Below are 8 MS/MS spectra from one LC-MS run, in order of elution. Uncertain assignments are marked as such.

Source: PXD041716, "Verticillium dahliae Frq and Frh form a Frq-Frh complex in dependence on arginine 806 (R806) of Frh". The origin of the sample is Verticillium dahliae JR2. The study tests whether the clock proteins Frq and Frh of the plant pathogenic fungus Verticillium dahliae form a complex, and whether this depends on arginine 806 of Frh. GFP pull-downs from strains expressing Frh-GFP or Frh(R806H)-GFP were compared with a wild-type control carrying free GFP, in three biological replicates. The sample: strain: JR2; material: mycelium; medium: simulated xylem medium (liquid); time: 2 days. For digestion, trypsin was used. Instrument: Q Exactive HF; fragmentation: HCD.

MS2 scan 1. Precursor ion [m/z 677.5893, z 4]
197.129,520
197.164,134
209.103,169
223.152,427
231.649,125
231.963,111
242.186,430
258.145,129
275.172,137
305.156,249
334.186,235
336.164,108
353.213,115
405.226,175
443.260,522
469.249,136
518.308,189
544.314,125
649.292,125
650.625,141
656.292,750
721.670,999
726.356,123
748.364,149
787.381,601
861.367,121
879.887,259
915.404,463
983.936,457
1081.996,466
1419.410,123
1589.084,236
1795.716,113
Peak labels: -
Ranked matches: no peptide assigned

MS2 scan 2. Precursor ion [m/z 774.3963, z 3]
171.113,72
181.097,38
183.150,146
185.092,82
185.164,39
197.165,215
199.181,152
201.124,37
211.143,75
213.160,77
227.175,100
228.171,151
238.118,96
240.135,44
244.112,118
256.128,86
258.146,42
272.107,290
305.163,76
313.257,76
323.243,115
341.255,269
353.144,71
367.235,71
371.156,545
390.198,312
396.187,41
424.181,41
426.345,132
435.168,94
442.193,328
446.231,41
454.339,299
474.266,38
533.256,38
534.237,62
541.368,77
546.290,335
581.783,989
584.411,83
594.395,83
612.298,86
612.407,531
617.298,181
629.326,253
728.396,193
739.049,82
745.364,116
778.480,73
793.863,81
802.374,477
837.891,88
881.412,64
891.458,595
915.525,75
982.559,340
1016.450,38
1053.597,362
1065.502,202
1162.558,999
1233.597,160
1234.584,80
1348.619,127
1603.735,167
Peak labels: -
Ranked matches: no confident match

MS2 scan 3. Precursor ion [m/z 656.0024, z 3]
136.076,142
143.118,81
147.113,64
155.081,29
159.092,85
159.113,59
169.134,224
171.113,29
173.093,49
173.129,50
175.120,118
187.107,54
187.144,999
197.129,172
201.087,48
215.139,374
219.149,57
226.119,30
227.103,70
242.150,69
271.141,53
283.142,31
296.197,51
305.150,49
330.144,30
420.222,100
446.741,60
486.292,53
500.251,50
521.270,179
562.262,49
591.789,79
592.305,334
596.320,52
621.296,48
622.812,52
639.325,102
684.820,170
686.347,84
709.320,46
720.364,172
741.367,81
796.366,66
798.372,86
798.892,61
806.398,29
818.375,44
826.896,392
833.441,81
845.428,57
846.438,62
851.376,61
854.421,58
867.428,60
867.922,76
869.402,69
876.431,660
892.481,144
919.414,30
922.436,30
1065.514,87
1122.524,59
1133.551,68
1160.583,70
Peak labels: -
Ranked matches: no confident match

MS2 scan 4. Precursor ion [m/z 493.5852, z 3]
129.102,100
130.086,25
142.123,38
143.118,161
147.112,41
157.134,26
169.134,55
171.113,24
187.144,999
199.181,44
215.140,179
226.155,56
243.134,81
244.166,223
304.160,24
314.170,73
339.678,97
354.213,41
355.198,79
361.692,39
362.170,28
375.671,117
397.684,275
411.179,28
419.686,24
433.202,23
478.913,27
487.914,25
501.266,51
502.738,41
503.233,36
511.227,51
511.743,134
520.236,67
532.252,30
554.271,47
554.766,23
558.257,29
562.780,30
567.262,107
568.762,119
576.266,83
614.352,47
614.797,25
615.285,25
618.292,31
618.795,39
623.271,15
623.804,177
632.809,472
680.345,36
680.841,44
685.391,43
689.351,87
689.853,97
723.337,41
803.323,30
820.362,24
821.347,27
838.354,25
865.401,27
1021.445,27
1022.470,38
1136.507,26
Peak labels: -
Ranked matches: not identified

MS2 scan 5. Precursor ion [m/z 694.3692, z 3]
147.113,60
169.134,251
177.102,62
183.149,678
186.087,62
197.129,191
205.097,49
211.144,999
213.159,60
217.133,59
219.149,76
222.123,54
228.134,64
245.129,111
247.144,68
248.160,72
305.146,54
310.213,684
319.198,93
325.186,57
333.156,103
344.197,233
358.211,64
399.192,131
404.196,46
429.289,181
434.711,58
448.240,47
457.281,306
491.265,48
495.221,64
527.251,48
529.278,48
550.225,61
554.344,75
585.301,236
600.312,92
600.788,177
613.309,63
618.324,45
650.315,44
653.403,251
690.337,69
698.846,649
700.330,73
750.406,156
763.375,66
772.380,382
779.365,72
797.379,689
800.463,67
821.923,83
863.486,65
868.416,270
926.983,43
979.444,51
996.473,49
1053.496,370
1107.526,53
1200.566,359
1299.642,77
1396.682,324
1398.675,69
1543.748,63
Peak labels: -
Ranked matches: no confident match

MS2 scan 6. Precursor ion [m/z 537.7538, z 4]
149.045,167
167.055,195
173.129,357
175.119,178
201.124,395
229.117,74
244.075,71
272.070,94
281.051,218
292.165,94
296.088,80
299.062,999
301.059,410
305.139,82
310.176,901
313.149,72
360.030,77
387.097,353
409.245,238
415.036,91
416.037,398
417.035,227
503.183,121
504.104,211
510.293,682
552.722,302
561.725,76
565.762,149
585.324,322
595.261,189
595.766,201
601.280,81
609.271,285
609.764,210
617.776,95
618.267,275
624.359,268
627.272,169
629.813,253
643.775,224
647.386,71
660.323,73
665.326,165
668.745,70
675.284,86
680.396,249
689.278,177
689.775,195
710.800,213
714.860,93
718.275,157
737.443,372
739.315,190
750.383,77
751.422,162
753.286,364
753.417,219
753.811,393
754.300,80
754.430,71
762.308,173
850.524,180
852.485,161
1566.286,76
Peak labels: -
Ranked matches: not identified

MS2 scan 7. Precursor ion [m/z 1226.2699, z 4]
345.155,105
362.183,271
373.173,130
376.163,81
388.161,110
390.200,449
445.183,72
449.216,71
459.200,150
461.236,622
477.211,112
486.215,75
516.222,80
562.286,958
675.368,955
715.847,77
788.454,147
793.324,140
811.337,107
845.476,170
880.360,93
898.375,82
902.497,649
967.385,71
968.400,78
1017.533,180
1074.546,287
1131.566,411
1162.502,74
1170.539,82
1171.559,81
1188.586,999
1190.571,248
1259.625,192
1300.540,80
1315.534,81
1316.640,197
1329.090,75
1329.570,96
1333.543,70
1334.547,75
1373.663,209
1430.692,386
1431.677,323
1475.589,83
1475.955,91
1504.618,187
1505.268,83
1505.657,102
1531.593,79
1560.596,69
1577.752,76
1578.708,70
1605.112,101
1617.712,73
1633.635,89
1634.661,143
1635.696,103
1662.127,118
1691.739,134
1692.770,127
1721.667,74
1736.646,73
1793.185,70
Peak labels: -
Ranked matches: no reliable match

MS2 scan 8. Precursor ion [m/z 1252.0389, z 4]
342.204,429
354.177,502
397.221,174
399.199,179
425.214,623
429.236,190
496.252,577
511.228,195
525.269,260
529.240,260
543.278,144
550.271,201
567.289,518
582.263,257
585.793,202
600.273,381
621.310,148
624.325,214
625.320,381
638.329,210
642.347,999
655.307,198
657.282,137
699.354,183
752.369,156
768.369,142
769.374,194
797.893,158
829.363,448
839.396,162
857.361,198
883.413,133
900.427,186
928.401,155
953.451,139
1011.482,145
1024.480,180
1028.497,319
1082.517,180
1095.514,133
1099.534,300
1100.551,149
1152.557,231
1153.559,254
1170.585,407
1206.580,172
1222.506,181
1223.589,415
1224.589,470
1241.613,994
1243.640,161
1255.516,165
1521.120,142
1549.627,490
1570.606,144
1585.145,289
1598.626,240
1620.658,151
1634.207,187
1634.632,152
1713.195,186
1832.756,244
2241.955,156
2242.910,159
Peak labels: -
Ranked matches: not identified